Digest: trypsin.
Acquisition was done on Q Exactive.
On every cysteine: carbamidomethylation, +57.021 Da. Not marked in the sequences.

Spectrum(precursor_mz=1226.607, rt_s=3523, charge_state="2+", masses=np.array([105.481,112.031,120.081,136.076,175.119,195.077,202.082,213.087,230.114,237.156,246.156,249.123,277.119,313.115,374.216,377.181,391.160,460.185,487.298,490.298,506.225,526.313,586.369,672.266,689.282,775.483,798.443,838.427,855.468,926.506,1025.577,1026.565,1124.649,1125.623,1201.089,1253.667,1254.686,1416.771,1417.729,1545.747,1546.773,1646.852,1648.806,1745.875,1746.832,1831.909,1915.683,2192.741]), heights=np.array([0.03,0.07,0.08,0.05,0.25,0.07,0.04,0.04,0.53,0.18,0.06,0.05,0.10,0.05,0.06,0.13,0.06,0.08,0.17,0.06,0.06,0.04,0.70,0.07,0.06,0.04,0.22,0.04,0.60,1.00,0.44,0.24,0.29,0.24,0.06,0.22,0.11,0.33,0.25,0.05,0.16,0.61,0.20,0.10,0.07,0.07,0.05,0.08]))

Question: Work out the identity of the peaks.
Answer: [(175.119, "y1"), (246.156, "y2"), (374.216, "y3"), (487.298, "y4"), (586.369, "y5"), (798.443, "y7"), (855.468, "y8"), (926.506, "y9"), (1025.577, "y10"), (1124.649, "y11"), (1253.667, "y12"), (1416.771, "y13"), (1646.852, "y15"), (230.114, "b2"), (377.181, "b3"), (506.225, "b4"), (838.427, "y8-NH3"), (213.087, "b2-NH3"), (689.282, "b6-H2O"), (202.082, "internal NS"), (249.123, "internal FE-CO"), (277.119, "internal FE"), (391.160, "internal FEN"), (120.081, "immonium F"), (136.076, "immonium Y")]

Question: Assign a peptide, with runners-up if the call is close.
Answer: TQFENSVTEYEVVAGPDVLQAR
Est. probability: 99%

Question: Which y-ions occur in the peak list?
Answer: y1, y2, y3, y4, y5, y7, y8, y9, y10, y11, y12, y13 and y15.

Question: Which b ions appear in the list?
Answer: b2, b3 and b4.

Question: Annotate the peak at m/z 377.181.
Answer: Ion: b3. m/z: 377.181. Corresponds to the first 3 residues (TQF), charge 1+.

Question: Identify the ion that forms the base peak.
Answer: Assignment for m/z 926.506: y9, i.e. the last 9 residues (AGPDVLQAR), charge 1+.